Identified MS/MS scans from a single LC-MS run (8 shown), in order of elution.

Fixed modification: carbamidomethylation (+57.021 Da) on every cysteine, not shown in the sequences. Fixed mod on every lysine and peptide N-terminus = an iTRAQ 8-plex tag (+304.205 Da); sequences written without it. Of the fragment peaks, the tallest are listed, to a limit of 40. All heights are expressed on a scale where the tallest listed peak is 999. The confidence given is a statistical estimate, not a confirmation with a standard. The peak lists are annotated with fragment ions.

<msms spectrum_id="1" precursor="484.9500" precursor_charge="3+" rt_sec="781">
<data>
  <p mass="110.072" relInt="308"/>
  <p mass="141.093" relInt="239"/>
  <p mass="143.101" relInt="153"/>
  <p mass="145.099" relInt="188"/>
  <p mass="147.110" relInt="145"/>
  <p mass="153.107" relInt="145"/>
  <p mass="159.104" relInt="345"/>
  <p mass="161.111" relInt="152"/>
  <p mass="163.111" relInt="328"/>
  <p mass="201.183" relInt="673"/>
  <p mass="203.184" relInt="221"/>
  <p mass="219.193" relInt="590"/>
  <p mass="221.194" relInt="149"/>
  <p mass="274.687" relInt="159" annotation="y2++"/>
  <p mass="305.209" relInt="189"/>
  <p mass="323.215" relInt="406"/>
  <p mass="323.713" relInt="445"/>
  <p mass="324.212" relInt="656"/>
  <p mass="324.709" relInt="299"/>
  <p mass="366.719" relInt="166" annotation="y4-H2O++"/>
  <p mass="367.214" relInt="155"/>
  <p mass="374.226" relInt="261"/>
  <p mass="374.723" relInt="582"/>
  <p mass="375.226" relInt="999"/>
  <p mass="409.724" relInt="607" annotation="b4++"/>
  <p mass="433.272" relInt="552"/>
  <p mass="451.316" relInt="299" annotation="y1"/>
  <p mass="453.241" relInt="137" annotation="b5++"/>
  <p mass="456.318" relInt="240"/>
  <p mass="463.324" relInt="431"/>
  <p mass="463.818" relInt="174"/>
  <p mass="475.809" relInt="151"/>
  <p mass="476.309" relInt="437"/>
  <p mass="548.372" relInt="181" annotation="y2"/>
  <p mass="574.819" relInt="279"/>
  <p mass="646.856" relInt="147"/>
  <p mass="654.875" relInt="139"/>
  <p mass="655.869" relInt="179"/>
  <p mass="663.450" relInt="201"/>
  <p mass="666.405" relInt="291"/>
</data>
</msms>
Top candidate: RNQDSPK (0.90)

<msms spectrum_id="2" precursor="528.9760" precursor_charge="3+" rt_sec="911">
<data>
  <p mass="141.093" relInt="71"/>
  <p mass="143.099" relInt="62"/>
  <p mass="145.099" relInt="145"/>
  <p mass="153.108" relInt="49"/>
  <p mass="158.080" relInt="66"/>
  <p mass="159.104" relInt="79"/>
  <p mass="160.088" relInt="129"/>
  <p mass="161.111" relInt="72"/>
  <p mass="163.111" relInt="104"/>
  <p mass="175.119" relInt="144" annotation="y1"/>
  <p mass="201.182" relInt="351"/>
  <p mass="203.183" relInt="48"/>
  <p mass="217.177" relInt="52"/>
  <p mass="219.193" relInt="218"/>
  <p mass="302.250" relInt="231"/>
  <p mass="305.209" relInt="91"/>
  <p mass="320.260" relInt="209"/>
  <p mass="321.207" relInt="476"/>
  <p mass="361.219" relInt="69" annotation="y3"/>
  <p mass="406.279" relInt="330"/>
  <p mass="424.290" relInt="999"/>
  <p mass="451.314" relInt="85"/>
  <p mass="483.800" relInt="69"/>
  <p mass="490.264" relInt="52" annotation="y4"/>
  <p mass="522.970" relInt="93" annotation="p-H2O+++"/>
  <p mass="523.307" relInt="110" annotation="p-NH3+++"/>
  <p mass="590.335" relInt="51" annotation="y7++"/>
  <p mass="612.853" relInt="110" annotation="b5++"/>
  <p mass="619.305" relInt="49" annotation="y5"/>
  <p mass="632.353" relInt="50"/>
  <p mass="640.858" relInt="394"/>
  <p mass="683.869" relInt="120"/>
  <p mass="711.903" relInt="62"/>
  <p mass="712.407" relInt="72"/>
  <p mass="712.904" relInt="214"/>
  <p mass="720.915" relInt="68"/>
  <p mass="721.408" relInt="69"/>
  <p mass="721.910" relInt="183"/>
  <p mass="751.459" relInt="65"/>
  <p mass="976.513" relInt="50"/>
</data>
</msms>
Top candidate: TKQEEVSR (0.90)

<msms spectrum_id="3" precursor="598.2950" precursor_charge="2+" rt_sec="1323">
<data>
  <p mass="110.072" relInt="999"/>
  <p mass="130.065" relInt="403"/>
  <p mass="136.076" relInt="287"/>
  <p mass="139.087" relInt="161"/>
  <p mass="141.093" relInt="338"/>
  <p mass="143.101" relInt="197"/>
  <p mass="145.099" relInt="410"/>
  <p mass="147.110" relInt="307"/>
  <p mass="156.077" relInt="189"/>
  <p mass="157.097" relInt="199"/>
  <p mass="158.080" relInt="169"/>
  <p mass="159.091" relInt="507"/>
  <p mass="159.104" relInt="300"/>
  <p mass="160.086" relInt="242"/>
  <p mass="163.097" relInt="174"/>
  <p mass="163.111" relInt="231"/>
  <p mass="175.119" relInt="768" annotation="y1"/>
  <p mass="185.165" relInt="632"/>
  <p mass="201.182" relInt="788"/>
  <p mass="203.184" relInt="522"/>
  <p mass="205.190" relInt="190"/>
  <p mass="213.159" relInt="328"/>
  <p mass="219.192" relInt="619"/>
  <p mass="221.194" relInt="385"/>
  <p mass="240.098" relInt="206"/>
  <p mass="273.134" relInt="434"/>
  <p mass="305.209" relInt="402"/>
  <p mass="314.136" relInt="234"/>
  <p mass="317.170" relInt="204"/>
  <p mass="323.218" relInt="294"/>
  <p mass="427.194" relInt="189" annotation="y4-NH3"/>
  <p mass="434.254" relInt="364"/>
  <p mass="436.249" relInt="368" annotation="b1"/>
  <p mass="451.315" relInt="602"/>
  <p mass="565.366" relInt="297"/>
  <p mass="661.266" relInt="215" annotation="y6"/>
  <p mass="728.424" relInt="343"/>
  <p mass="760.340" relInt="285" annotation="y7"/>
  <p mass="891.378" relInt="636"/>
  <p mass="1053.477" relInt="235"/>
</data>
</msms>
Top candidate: MVGCPGDR (0.90)

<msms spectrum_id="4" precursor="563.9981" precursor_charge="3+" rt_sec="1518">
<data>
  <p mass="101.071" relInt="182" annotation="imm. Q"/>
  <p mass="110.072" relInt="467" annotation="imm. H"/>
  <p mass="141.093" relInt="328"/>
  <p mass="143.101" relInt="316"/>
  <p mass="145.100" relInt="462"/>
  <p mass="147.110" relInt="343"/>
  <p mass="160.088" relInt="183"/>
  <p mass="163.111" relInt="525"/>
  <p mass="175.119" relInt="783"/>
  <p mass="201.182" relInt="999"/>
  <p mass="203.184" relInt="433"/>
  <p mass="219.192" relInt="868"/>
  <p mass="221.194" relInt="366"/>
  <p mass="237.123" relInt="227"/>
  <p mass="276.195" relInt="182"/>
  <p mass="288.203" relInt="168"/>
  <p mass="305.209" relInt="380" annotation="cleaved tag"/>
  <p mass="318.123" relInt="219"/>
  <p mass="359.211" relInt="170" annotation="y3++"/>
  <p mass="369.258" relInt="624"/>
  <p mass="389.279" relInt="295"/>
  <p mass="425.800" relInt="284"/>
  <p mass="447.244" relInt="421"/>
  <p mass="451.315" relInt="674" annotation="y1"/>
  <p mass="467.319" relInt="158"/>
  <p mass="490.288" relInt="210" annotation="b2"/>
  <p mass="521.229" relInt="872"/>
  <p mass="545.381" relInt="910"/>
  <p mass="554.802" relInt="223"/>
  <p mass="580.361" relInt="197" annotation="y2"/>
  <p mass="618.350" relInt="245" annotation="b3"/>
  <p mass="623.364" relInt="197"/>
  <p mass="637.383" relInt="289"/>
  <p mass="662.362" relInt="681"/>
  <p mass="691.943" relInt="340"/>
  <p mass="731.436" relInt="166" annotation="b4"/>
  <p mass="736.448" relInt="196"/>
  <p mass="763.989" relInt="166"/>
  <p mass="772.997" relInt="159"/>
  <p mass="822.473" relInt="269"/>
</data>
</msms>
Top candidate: GQQLIEHEK (0.90)

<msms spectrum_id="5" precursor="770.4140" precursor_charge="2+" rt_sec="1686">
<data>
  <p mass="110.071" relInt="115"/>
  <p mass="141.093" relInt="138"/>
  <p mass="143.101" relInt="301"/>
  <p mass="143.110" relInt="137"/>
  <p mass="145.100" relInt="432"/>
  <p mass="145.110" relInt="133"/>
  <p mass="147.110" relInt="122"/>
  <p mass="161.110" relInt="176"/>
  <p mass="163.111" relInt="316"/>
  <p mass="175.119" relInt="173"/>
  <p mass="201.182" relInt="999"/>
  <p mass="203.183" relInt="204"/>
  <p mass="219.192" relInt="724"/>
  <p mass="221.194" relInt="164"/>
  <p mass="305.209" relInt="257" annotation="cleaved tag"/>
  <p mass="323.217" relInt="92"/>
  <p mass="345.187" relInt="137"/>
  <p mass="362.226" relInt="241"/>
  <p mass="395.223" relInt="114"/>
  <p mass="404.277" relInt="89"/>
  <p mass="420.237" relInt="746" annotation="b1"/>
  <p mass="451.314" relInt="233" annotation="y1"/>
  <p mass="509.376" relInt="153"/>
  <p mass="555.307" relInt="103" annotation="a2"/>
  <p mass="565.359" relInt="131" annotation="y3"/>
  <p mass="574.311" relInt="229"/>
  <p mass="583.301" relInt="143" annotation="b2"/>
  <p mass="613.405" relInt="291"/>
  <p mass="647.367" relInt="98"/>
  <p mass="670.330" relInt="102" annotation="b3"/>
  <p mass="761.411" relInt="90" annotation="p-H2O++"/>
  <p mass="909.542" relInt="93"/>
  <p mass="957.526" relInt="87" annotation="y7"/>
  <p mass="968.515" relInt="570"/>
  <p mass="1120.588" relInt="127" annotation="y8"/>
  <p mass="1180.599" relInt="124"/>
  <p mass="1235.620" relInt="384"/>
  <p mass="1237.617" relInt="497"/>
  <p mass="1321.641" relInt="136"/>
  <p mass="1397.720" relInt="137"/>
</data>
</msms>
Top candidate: DYSTGFGGK (0.99)

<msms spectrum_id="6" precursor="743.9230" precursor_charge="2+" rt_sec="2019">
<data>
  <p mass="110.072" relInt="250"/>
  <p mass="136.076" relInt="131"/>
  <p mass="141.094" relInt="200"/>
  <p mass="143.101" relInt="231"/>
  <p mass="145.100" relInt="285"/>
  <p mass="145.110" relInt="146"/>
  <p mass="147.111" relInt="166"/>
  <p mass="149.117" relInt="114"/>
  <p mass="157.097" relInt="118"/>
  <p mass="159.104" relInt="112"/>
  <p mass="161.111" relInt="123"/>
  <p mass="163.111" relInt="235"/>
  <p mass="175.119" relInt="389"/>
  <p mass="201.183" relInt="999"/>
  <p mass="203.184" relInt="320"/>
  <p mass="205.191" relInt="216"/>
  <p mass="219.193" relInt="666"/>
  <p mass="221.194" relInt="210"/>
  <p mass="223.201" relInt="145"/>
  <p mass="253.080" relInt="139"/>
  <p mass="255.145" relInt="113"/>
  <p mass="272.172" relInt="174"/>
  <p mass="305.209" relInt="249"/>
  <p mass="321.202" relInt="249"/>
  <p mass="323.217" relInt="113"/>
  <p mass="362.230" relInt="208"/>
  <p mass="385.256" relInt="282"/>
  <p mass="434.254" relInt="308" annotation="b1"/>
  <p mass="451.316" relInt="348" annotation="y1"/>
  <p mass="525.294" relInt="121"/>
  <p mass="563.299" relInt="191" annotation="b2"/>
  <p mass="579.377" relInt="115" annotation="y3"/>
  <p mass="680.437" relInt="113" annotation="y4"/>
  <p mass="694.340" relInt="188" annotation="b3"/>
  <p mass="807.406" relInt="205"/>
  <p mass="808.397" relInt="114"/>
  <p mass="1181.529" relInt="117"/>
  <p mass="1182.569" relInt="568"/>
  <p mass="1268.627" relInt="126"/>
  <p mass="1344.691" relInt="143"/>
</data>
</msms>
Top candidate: EEMLTGAK (0.90)

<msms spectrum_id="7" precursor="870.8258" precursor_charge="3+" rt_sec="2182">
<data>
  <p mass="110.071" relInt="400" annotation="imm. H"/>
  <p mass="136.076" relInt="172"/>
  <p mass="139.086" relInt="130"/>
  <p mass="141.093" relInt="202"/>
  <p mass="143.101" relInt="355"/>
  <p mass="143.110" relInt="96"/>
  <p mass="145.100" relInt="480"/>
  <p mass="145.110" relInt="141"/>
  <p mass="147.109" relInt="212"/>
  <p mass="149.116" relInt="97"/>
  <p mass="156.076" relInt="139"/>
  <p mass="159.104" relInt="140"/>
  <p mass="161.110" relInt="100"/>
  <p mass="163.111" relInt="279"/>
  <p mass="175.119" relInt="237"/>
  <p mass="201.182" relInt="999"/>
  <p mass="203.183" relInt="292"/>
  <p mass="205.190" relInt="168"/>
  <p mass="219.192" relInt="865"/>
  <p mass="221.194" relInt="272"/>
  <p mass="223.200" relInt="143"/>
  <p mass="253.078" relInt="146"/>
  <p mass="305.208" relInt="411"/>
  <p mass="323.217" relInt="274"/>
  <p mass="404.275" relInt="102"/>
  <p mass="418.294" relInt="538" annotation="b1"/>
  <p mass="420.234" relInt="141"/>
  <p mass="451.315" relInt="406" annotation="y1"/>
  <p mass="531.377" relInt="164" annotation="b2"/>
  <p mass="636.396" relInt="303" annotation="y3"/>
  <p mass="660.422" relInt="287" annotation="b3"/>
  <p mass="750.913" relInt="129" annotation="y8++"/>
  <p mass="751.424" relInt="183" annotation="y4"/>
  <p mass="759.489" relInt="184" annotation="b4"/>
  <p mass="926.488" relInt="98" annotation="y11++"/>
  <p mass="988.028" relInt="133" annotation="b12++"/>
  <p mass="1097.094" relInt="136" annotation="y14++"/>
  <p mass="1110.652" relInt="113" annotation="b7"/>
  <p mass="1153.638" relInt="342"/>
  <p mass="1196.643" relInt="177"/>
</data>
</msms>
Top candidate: ILEVHVDKGMEDGQK (0.99)

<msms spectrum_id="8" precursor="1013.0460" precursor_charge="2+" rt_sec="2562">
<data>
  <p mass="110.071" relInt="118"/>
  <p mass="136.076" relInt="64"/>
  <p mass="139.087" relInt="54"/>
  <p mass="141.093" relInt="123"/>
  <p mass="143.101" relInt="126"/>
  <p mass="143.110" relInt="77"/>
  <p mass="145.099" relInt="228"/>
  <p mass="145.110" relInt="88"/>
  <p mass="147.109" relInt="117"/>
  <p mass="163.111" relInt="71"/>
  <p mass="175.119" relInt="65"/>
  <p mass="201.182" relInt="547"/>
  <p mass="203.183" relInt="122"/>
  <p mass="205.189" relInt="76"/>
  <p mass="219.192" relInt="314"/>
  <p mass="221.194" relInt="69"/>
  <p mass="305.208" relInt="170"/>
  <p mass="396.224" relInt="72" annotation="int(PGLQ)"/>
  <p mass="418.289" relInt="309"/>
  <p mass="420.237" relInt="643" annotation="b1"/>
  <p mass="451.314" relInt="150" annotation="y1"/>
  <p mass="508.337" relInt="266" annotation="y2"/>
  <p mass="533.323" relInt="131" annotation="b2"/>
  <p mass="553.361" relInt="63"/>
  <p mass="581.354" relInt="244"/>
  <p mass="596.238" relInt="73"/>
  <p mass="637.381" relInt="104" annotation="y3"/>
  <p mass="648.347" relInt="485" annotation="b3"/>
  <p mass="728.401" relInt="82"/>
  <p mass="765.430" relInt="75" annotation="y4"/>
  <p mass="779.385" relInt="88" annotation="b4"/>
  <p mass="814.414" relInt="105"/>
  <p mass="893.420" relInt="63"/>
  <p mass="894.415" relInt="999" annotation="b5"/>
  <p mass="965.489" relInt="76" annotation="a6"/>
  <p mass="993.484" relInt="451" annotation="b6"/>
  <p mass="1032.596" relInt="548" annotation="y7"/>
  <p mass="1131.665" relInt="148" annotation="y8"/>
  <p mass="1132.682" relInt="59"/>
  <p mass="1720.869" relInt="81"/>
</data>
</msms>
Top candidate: DLDMDVPGLQEGK (0.99)

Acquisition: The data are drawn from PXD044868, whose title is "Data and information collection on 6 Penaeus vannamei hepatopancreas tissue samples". The origin of the sample is Penaeus vannamei. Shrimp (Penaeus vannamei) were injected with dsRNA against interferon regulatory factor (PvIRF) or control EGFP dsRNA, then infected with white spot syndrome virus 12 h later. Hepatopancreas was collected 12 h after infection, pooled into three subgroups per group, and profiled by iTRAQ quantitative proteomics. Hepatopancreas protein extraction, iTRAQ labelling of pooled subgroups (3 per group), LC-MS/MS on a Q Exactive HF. Recorded for this sample: material: hepatopancreas; treatment: white spot syndrome virus infection; time: 12 h post infection. enzyme=trypsin. Instrument = Q Exactive HF.